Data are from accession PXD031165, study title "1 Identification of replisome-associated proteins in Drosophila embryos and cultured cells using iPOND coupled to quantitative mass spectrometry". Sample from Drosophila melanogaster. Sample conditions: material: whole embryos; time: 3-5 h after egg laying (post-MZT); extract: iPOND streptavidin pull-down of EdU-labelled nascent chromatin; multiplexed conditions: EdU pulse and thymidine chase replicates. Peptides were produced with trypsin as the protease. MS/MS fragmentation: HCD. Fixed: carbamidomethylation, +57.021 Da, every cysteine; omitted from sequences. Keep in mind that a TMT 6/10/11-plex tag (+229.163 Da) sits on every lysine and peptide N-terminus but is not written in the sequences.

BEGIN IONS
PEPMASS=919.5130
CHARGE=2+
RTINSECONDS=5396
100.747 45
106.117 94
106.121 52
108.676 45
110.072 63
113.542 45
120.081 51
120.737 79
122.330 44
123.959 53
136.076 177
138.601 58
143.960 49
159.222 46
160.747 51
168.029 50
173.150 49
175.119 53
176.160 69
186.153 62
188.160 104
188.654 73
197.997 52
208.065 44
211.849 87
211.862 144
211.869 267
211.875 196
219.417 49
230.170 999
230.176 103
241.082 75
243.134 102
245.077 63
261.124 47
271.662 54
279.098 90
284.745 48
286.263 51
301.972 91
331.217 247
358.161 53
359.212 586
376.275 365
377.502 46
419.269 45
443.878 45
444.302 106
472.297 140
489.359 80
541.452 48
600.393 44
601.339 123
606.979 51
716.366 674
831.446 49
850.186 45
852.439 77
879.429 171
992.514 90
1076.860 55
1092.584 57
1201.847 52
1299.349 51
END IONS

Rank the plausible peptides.
EIEDYIVEEIK - 99%

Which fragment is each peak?
y1 376.28
y2 489.36
b1 359.21
b2 472.30
b3 601.34
b4 716.37
b5 879.43
b6 992.51
y3-H2O 600.39
a1 331.22
a2 444.30
int(IED) 358.16
Imm-Y 136.08
tag ion 230.17

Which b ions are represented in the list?
b1, b2, b3, b4, b5 and b6.

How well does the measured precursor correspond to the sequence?
The calculated value is m/z 919.5136, and the resulting error is -0.6 ppm.

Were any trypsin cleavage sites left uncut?
Zero missed sites.